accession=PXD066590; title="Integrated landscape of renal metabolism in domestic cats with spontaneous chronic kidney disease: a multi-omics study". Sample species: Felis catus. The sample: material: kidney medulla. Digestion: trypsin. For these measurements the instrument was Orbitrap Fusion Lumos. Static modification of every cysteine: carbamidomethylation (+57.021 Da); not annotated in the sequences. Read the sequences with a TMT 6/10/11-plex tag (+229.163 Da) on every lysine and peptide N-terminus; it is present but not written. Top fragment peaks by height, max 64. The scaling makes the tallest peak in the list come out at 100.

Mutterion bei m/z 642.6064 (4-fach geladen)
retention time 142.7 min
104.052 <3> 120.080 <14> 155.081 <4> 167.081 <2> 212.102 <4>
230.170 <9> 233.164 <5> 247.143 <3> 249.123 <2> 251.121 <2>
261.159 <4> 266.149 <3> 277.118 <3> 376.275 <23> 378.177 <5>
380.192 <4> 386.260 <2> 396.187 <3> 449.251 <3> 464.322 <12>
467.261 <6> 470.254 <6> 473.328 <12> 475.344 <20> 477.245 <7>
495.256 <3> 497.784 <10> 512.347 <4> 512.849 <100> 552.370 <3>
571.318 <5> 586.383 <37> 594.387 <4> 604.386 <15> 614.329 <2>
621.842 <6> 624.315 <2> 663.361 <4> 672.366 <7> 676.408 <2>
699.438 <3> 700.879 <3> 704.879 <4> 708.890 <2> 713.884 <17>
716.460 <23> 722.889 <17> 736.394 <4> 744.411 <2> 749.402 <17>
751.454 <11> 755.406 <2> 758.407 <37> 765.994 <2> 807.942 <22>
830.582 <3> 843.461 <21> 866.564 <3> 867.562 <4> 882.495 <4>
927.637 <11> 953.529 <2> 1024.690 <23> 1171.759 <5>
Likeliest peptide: YKEDFTTTAVAMFEVK (99%)
Error: +0.1 ppm
Explained intensity: 41%
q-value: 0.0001
Source protein: Anaphylatoxin-like domain-containing protein (A0ABI7X0R5)
Position in protein: 241-256
Precursor neutral mass: 2566.396 Da
Order taken from the database: Y1-D4
Peak labels: 758.41 b9^2, 376.28 y1, 807.94 b10^2, 843.46 b11^2, 475.34 y2, 722.89 b8^2, 749.40 b9-H2O^2, 604.39 y3, 120.08 Imm-F, 751.45 y4, 497.78 b4^2, 230.17 tag ion, 672.37 b7^2, 621.84 b6^2, 571.32 b5^2, 882.50 y5, 104.05 Imm-M, 277.12 int FE, 249.12 int FT, 953.53 y6